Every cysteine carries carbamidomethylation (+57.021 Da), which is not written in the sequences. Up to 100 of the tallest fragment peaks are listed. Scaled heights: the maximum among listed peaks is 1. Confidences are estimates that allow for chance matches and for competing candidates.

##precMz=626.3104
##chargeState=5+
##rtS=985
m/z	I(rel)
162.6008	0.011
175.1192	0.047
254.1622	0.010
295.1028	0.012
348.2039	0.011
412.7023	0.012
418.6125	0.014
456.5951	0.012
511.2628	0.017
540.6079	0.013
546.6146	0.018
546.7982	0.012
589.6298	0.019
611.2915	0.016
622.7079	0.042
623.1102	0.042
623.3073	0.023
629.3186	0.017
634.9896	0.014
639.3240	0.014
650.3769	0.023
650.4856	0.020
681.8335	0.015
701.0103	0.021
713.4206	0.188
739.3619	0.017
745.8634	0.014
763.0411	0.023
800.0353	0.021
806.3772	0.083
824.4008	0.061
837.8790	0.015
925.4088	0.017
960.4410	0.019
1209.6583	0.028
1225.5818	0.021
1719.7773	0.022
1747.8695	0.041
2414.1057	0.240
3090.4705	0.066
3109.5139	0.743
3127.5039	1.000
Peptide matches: {"RPEQQGQVSSQHQGGQGEARPGDRRPER": "fairly high"}
Calculated mass: 3126.5164 Da
Error: -0.3 ppm
Share of listed intensity explained: 18%
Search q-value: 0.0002
Observed mass: 3126.516 Da
Residues whose order the peaks leave open: R1-P2, E3-Q4, G6-Q7, V8-Q11, G14-E18, A19-D23, R24-E27
Peaks accounted for: 175.1192 [y1], 713.4206 [y5], 1209.6583 [y10], 546.6146 [y15 3+], 634.9896 [y17 3+], 254.1622 [b2], 511.2628 [b4], 639.3240 [b5], 824.4008 [b7], 412.7023 [b7 2+], 1225.5818 [b11], 681.8335 [b12 2+], 745.8634 [b13 2+], 348.2039 [y5-H2O 2+], 1747.8695 [y16-H2O], 622.7079 [p-H2O 5+]

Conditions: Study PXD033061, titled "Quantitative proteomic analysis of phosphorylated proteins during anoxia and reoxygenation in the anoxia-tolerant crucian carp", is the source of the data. The material is from Carassius carassius. The peptides result from digestion with trypsin. The mass spectrometer was Q Exactive.